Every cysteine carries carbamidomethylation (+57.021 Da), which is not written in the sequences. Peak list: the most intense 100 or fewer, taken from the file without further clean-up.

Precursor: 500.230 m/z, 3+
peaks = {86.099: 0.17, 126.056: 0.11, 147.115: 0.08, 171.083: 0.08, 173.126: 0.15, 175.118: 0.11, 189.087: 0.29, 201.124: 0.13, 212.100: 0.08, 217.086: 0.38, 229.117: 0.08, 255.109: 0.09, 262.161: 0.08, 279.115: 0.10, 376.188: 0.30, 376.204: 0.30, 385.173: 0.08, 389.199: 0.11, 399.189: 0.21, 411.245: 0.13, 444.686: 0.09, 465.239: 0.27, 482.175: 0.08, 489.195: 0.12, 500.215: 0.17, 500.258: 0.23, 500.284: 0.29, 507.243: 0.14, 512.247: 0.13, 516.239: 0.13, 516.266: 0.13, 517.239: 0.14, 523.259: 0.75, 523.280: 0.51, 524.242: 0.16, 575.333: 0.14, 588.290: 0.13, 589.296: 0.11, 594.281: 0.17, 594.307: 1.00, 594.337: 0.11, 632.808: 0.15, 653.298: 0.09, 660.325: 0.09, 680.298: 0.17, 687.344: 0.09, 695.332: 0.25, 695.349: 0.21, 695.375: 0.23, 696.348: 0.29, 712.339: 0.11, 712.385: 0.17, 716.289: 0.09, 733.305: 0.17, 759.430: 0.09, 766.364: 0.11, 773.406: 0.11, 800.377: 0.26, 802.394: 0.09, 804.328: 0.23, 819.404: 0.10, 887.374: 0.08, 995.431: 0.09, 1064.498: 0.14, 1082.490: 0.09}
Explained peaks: y1 175.118, y3 376.188, y4 523.259, y5 594.307, y6 695.349, y10 1082.490, b2 217.086, b7 733.305, b8 804.328, y10-H2O 1064.498, y12-H2O^2+ 632.808, b4-H2O 399.189, b7-NH3 716.289, b9-H2O 887.374, a2 189.087, immonium L/I 86.099
Candidate: SESLSDNATAFSNR (confidence 0.99)
Modifications: none
Molecular formula: C60H95N19O26
Calculated mass: 1497.6696 Da
Explained intensity: 38%
Bond coverage: 8 of 13
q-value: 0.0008
Protein match: Vesicle-associated membrane protein 4 (VAMP4, O75379)
Protein positions: 88-101
Organism: Homo sapiens
Neutral mass: 1497.668 Da

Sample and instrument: Taxon: Homo sapiens. Enzyme used for proteolysis: trypsin. Tandem mass spectra were obtained on TripleTOF 5600.